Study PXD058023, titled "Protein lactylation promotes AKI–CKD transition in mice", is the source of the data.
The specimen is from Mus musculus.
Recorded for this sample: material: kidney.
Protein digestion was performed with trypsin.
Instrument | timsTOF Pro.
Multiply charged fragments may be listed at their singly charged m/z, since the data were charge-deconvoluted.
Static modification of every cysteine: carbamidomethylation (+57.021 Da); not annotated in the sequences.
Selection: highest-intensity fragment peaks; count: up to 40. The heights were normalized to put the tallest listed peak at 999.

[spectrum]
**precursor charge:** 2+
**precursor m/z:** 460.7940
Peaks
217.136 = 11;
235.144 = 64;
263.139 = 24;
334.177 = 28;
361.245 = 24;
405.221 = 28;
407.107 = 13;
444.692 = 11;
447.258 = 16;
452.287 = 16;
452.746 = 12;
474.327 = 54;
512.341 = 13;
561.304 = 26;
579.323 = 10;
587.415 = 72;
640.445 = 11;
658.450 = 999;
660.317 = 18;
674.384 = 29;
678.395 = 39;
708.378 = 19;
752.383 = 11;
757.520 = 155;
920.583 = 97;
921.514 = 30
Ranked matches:
* YVALLK[hydroxyisobutyryl]K 0.85
* YVALLKK[hydroxyisobutyryl] 0.05
Positional isomers that this scan does not fully resolve.
Mods: hydroxyisobutyrylation on K6 | Formula: C45H77N9O11 | Theoretical neutral mass: 919.5743 Da | Precursor error: -0.9 ppm | From protein: Bifunctional glutamate/proline--tRNA ligase (Eprs1, Q8CGC7) | Residues: 507-513 | Species: Mus musculus | Precursor neutral mass: 919.573 Da
Peak identities for the first candidate:
- 361.245: y2 +K[hydroxyisobutyryl]K
- 474.327: y3 +L
- 587.415: y4 +L
- 658.450: y5 +A
- 757.520: y6 +V
- 263.139: b2 +YV
- 334.177: b3 +A
- 447.258: b4 +L
- 235.144: a2
- 452.287: precursor-NH3²⁺
- 920.583: precursor
- 512.341: internal ALLK[hydroxyisobutyryl]